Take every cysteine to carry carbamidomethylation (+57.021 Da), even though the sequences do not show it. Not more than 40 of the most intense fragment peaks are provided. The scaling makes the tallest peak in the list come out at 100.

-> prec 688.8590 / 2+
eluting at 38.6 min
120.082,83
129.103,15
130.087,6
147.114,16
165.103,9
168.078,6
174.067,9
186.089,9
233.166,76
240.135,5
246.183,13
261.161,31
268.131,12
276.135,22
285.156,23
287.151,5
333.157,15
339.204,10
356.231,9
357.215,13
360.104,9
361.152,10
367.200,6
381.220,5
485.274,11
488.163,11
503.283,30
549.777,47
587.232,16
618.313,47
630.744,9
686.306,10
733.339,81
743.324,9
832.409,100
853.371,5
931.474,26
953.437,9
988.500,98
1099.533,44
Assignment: LFQGVVDDEQVK (prob. 99%)
Molecular formula: C61H97N15O21 | Theoretical neutral mass: 1375.6983 Da | Precursor mass error: +3.7 ppm | Backbone bonds with an ion: 9 of 11 | From protein: Protein-arginine deiminase type-3 (PADI3, Q9ULW8) | Position in protein: 513-524 | Taxon: Homo sapiens | Observed mass: 1375.703 Da | Order not shown by the fragments: L1-F2, E9-Q10
Peak annotations:
120.082,83 (F immonium)
129.103,15 (y1-H2O)
130.087,6 (y1-NH3)
147.114,16 (y1)
165.103,9 (unassigned)
168.078,6 (unassigned)
174.067,9 (unassigned)
186.089,9 (int. QG)
233.166,76 (a2)
240.135,5 (unassigned)
246.183,13 (y2)
261.161,31 (b2)
268.131,12 (unassigned)
276.135,22 (int. FQ)
285.156,23 (int. QGV)
287.151,5 (unassigned)
333.157,15 (int. FQG)
339.204,10 (unassigned)
356.231,9 (y3-H2O)
357.215,13 (y3-NH3)
360.104,9 (int. DDE)
361.152,10 (unassigned)
367.200,6 (unassigned)
381.220,5 (unassigned)
485.274,11 (y4-H2O)
488.163,11 (int. DDEQ)
503.283,30 (y4)
549.777,47 (y10-H2O++)
587.232,16 (unassigned)
618.313,47 (y5)
630.744,9 (unassigned)
686.306,10 (unassigned)
733.339,81 (y6)
743.324,9 (unassigned)
832.409,100 (y7)
853.371,5 (unassigned)
931.474,26 (y8)
953.437,9 (unassigned)
988.500,98 (y9)
1099.533,44 (y10-NH3)

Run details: Derived from Homo sapiens. Peptide fragmentation: HCD.